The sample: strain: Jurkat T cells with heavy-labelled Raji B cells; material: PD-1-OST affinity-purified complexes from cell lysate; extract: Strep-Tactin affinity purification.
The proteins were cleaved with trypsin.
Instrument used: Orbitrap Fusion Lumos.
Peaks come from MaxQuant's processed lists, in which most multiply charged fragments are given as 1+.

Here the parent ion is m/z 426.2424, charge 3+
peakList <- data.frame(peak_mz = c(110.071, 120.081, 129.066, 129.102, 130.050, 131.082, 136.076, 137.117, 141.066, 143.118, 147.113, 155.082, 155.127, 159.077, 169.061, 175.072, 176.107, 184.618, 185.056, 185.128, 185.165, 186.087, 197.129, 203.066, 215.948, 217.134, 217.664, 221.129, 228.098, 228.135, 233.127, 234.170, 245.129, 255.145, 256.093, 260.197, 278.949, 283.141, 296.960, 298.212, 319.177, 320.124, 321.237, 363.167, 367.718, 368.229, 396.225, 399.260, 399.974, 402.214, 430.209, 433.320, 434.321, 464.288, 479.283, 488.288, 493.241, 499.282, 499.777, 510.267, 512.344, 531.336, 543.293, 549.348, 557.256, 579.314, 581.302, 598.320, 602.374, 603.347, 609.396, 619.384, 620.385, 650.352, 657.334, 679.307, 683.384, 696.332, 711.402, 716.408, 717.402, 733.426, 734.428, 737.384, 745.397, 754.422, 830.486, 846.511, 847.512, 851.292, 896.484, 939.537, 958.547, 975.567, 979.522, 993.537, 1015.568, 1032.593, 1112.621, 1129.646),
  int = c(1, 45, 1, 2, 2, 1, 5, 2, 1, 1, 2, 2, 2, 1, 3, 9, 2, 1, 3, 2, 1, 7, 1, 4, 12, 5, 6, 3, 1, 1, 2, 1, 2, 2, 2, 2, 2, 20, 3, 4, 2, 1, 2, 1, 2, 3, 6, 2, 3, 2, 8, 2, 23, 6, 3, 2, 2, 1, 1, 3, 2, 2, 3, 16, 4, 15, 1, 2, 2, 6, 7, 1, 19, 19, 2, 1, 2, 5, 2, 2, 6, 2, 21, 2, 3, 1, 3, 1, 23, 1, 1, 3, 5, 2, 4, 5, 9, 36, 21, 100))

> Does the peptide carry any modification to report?
Yes. To be listed: a heavy SILAC label on R10 and a heavy SILAC label on K11.

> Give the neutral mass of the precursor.
1275.705 Da, which is the difference m/z − 1.00728 multiplied by 3.

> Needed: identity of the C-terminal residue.
Lysine, K.

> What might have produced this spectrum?
* FPGQLNADLR[Label:13C(6)15N(4)]K[Label:13C(6)15N(2)]: firm

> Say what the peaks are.
1129.646 → y10
120.081 → immonium F
1032.593 → y9
847.512 → y7
434.321 → y3
734.428 → y6
1112.621 → y10-17
283.141 → internal PGQ
620.385 → y5
549.348 → y4
1015.568 → y9-17
430.209 → b4
186.087 → internal GQ
396.225 → internal PGQL
217.664 → y3^2
717.402 → y6-17
958.547 → y8-17
217.134 → a2
543.293 → b5
479.283 → y8-18^2
510.267 → internal PGQLN
830.486 → y7-17
321.237 → y2
137.117 → y1-18
245.129 → b2
155.082 → internal PG
657.334 → b6
531.336 → y4-18
367.718 → y6^2
402.214 → a4
602.374 → y5-18
155.127 → y1
488.288 → y8^2
975.567 → y8
581.302 → internal PGQLNA
228.135 → internal LN

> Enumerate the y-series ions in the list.
y1, y2, y3, y4, y5, y6, y7, y8, y9 and y10.

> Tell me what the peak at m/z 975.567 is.
The ion observed at m/z 975.567 is y8. It represents the last 8 residues (QLNADLRK), charge 1+.

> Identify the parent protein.
Tubulin beta-3 chain (TUBB3, Q13509), residues 242 to 252 (other genes whose proteins hold it: 9).